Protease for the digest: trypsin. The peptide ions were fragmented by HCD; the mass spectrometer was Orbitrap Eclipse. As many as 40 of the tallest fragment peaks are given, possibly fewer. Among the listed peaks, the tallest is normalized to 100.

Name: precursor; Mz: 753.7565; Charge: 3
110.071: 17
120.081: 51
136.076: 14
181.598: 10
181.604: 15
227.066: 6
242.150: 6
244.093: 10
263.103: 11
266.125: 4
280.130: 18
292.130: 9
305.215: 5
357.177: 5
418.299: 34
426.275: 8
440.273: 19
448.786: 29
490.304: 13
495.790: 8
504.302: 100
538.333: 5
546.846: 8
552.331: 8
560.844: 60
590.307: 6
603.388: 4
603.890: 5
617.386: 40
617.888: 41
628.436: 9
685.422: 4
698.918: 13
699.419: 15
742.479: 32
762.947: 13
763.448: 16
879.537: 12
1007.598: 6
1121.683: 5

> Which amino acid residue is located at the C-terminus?
Asparagine, i.e. N.

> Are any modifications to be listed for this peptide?
Yes. Mods: a TMTpro tag on the N-terminus.

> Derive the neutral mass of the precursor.
2258.248 Da. Working: subtract the proton mass 1.00728 from the m/z, then multiply by 3.

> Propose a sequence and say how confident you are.
  (+304.21)-LPINHQIIYQLQDVFN	very strong

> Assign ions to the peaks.
280.130 y2 | 418.299 b1 | 628.436 b3 | 742.479 b4 | 879.537 b5 | 440.273 b5++ | 1007.598 b6 | 504.302 b6++ | 560.844 b7++ | 617.386 b8++ | 698.918 b9++ | 762.947 b10++ | 263.103 y2-NH3 | 495.790 b6-NH3++ | 552.331 b7-NH3++ | 242.150 int. QI | 244.093 int. QD | 266.125 int. HQ | 292.130 int. YQ | 357.177 int. LQD | 590.307 int. PINHQ | 110.071 H immonium | 120.081 F immonium | 136.076 Y immonium | 305.215 cleaved tag | 617.888 b8++ isotope | 699.419 b9++ isotope | 763.448 b10++ isotope

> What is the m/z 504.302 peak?
What appears at m/z 504.302 is b6++, namely the first 6 residues (LPINHQ), charge 2+.

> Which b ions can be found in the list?
b1, b3, b4, b5, b6, b7, b8, b9 and b10.